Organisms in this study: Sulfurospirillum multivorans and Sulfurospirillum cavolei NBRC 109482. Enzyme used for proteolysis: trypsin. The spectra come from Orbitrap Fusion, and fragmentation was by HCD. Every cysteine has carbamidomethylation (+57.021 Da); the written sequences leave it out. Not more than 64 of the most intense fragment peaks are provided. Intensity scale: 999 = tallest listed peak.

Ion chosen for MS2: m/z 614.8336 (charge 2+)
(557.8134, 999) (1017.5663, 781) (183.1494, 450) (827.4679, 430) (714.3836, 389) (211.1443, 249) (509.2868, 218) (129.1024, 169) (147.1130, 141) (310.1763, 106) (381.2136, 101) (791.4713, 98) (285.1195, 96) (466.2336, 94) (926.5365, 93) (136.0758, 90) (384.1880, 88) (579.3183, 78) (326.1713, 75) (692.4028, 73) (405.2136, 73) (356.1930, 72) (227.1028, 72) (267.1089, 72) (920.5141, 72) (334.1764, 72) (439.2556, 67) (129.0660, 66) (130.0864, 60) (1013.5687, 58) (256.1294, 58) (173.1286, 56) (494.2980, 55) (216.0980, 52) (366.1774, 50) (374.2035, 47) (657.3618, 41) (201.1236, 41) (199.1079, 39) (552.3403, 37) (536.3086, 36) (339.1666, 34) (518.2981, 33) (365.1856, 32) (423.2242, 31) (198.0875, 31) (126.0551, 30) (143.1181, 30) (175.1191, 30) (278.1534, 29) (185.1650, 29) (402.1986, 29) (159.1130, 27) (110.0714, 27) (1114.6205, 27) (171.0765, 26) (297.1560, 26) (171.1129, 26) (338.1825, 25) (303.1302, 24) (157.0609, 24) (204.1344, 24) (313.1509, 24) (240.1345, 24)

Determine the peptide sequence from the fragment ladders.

The neutral mass of the precursor (m/z 614.8336, 2+) is 1227.653 Da.

y series from the C-terminal end, starting value H2O + H+ (19.018):
y1 147.1130: +128.0952 = K
y2 310.1763: +163.0633 = Y
y3 381.2136: +71.0373 = A
y4 494.2980: +113.0844 = L/I
y5 657.3618: +163.0638 = Y
y6 714.3836: +57.0218 = G
y7 827.4679: +113.0843 = L/I
y8 926.5365: +99.0686 = V
y9 1013.5687: +87.0322 = S
From the last y ion to the whole peptide (MH+): 215.09 = perhaps N + T, or Q + S (order unknown)

The b-ion series, read from the N-terminus, with a start of 1.007 (one proton):
b? 129.0660: +128.0587 = perhaps Q, or A + G (order unknown)
b? 216.0980: +87.0320 = S
b? 303.1302: +87.0322 = S
b? 402.1986: +99.0684 = V

Putting the steps together: [128.0587 Da]SSVLGYLAYK. This is not a full sequence. L = Leu or Ile.

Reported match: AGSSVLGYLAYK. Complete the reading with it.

128.0587 = AG (calculated 128.059)
Calculated mass 1227.650 Da; observed 1227.653 Da.

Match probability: 0.99
Peak identities: 827.4679 y7, 714.3836 y6, 129.1024 y1-H2O, 147.1130 y1, 310.1763 y2, 381.2136 y3, 285.1195 b4-H2O, 926.5365 y8, 136.0758 immonium Y, 384.1880 b5-H2O, 579.3183 y11 2+, 405.2136 int GYLA, 334.1764 int LGY, 129.0660 b2, 130.0864 y1-NH3, 1013.5687 y9, 494.2980 y4, 216.0980 b3, 374.2035 a5, 657.3618 y5, 198.0875 b3-H2O, 402.1986 b5, 303.1302 b4
Further peaks fit a co-eluting peptide: LPPEVIITSMK/2 at m/z 614.35, with 211.1443 b2, 278.1534 y2, 365.1856 y3, 466.2336 y4, 536.3086 b5, 692.4028 y6, 791.4713 y7, 920.5141 y8, 1017.5663 y9, 1114.6205 y10